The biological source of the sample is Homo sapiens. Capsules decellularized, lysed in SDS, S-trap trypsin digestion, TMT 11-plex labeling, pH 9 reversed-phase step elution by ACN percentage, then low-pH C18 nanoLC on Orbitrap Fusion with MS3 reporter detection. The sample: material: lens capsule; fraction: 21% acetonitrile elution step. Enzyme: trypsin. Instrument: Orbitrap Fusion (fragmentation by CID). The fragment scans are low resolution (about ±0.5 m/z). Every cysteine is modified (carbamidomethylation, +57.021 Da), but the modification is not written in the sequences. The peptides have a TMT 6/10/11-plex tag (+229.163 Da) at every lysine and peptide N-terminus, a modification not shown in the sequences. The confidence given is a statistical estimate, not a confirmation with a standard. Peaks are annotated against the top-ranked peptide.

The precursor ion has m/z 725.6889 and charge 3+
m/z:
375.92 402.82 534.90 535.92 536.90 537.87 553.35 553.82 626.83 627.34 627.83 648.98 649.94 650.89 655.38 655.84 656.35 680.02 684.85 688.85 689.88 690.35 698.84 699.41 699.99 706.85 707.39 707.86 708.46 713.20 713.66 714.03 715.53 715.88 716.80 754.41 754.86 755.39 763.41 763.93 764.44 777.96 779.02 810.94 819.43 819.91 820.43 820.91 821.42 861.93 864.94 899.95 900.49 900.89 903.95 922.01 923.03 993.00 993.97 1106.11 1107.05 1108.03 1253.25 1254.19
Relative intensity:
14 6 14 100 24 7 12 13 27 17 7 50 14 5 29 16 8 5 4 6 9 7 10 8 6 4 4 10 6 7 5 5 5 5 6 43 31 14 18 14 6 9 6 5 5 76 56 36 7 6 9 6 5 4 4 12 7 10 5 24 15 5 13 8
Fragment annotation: 375.92 = y(1), 534.90 = y(7)^2+, 535.92 = y(2), 536.90 = y(2) M+1, 553.82 = b(7)^2+, 626.83 = b(8)^2+, 648.98 = y(3), 649.94 = y(3) M+1, 655.38 = b(9)^2+, 689.88 = b(10)-18^2+, 698.84 = b(10)^2+, 754.41 = b(11)-18^2+, 763.41 = b(11)^2+, 777.96 = y(4), 819.91 = b(12)^2+, 861.93 = b(5), 899.95 = b(13)^2+, 922.01 = y(6), 923.03 = y(6) M+1, 993.00 = b(6), 993.97 = b(6) M+1, 1106.11 = b(7), 1107.05 = b(7) M+1, 1253.25 = b(8), 1254.19 = b(8) M+1
What it could be:
* DIDECMLFGSEICK [99%]
Explained intensity: 60%
Bond coverage: 9 of 13
Taxon: Homo sapiens
Order taken from the database: D1-C5